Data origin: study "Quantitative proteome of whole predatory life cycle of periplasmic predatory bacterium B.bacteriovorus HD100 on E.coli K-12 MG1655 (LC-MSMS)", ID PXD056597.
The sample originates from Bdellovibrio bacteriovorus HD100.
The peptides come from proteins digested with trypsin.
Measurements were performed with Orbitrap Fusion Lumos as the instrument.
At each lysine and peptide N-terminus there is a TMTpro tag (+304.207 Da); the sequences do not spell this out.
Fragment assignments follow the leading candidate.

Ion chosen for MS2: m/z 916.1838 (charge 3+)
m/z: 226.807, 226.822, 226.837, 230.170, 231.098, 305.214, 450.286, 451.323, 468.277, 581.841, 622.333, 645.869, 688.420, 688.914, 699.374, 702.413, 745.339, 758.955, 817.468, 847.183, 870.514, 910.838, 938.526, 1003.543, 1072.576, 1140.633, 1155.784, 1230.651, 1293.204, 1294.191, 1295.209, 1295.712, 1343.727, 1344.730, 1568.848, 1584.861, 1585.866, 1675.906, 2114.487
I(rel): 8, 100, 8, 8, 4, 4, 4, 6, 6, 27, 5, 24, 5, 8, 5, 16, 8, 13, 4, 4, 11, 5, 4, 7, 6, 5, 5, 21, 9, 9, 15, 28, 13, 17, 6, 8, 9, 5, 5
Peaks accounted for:
* 581.841 = b4²⁺
* 645.869 = b5²⁺
* 1230.651 = y11
* 1344.730 = y12 isotope
* 702.413 = b6²⁺
* 758.955 = b7²⁺
* 1343.727 = y12
* 870.514 = y7
* 1585.866 = y14 isotope
* 1584.861 = y14
* 1072.576 = y9
* 468.277 = b1
* 305.214 = tag ion
Assignment: YKFDQIIGTSDQIQNVLR (90%)
Precursor error: -0.5 ppm
Cleavages seen: 7 of 17
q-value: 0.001
Taxon: Bdellovibrio bacteriovorus
Precursor neutral mass: 2745.530 Da
Stretches of unproven order: K2-D4, G8-T9, S10-D11, Q12-R18